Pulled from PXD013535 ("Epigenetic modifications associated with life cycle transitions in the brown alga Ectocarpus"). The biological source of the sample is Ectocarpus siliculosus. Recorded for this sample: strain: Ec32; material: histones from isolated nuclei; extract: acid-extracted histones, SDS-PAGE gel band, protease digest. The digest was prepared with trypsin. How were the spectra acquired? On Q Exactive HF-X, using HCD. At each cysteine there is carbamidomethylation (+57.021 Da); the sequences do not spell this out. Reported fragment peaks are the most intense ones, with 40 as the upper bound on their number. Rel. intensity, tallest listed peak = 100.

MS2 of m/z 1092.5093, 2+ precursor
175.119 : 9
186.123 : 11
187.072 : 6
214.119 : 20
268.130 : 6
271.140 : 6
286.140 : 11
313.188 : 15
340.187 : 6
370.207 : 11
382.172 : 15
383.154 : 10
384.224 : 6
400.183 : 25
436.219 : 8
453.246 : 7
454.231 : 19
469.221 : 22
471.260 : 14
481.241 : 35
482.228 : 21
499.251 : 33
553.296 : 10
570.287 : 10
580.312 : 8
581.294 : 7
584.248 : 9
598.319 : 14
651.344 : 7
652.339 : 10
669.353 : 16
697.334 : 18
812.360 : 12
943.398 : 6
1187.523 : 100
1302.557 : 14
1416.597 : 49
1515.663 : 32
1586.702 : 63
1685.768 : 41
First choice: EGVNVVAVNDPFMDIDYMR
Confidence in the match: firm, 99%
Mods: none
Theoretical neutral mass: 2183.0027 Da
Share of listed intensity explained: 90%
Cleavages seen: 15 of 18
Organism: Ectocarpus siliculosus
Measured neutral mass: 2183.004 Da
Order not fixed by the main ion series: E1-G2, P11-F12, Y17-M18
Matched peaks:
175.12  y1
186.12  int. VN-CO
187.07  b2
214.12  int. VN
268.13  b3-H2O
271.14  int. GVN
286.14  b3
313.19  int. VNV
370.21  int. GVNV
382.17  b4-H2O
383.15  b4-NH3
384.22  int. NVVA
400.18  b4
469.22  y3
471.26  a5
481.24  b5-H2O
482.23  b5-NH3
499.25  b5
580.31  b6-H2O
581.29  b6-NH3
584.25  y4
598.32  b6
651.34  b7-H2O
669.35  b7
697.33  y5
812.36  y6
943.40  y7
1187.52  y9
1302.56  y10
1416.60  y11
1515.66  y12
1586.70  y13
1685.77  y14